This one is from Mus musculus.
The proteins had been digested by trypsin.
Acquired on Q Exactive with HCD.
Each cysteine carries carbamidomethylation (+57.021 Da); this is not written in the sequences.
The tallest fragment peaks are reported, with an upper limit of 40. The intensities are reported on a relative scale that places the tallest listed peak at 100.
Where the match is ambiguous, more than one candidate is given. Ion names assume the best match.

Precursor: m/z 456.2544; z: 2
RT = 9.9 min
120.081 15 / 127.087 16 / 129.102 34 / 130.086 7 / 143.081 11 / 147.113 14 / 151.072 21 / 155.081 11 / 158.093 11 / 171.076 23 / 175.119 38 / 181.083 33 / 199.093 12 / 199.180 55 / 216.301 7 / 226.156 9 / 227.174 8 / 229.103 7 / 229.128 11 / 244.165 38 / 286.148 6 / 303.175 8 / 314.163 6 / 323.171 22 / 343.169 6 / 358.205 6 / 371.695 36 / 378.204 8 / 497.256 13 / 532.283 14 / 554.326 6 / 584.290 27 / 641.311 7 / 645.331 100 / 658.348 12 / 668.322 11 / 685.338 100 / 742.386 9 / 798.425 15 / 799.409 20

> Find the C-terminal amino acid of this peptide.
It is arginine (R).

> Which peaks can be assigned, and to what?
- y6+, 685.338
- a2+, 199.180
- y1+, 175.119
- y5+, 584.290
- y7+, 798.425
- y4+, 497.256
- y6-NH3+, 668.322
- y1-NH3+, 158.093
- b2+, 227.174
- y2+, 303.175
- y6++, 343.169
- y2-NH3+, 286.148

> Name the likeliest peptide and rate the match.
IITSGHQR - secure

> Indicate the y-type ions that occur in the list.
y1, y2, y4, y5, y6 and y7.

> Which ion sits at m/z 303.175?
The m/z 303.175 peak is y2+, meaning the last 2 residues (QR), charge 1+.

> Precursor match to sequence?
The error is -4.6 ppm, given a calculated m/z of 456.2565.

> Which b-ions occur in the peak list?
b2.